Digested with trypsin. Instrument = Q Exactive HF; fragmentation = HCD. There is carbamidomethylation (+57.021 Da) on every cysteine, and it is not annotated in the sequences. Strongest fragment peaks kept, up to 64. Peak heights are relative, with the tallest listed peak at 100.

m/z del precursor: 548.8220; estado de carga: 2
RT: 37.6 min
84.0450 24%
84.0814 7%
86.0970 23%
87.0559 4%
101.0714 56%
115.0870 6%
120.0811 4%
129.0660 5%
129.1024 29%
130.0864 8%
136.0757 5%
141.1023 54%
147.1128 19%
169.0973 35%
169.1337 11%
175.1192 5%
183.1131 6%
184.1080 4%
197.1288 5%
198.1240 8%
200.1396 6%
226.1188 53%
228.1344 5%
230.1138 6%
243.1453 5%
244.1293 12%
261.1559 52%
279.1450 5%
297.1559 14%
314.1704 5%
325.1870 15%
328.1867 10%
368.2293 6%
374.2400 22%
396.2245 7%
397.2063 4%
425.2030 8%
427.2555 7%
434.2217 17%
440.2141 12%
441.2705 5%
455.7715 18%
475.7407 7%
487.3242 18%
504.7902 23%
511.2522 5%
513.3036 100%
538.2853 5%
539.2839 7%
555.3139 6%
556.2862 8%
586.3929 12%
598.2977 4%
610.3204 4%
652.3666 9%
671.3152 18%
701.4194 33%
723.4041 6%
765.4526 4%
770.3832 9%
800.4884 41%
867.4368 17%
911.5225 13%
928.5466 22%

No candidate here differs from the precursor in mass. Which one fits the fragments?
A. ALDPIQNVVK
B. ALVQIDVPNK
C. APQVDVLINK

The answer is APQVDVLINK, option C. Tally of matched b and y ions: 3 for A, 3 for B and 15 for C.

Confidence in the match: confident
Annotation:
  147.1128 y1+ +K
  261.1559 y2+ +N
  374.2400 y3+ +I
  487.3242 y4+ +L
  586.3929 y5+ +V
  701.4194 y6+ +D
  800.4884 y7+ +V
  928.5466 y8+ +Q
  513.3036 y9++ +P
  169.0973 b2+ +AP
  297.1559 b3+ +Q
  396.2245 b4+ +V
  511.2522 b5+ +D
  610.3204 b6+ +V
  723.4041 b7+ +L
  129.1024 y1-H2O+
  130.0864 y1-NH3+
  243.1453 y2-H2O+
  244.1293 y2-NH3+
  911.5225 y8-NH3+
  455.7715 y8-H2O++
  504.7902 y9-NH3++
  279.1450 b3-H2O+
  141.1023 a2+
  368.2293 a4+
  198.1240 internal-PQ-CO
  200.1396 internal-QV-CO
  226.1188 internal-PQ
  228.1344 internal-QV
  314.1704 internal-VDV
  325.1870 internal-PQV
  328.1867 internal-DVL
  427.2555 internal-VDVL
  440.2141 internal-PQVD
  441.2705 internal-DVLI
  539.2839 internal-PQVDV
  652.3666 internal-PQVDVL
  84.0450 imm(Q-NH3)
  84.0814 imm(K-NH3)
  86.0970 imm(L/I)
  87.0559 imm(N)
  101.0714 imm(Q)
Another precursor seems to contribute: GATPVDFAYR (2+), giving b2+ 129.0660, y1+ 175.1192, b3+ 230.1138, y4+ 556.2862, y5+ 671.3152, y6+ 770.3832, y7+ 867.4368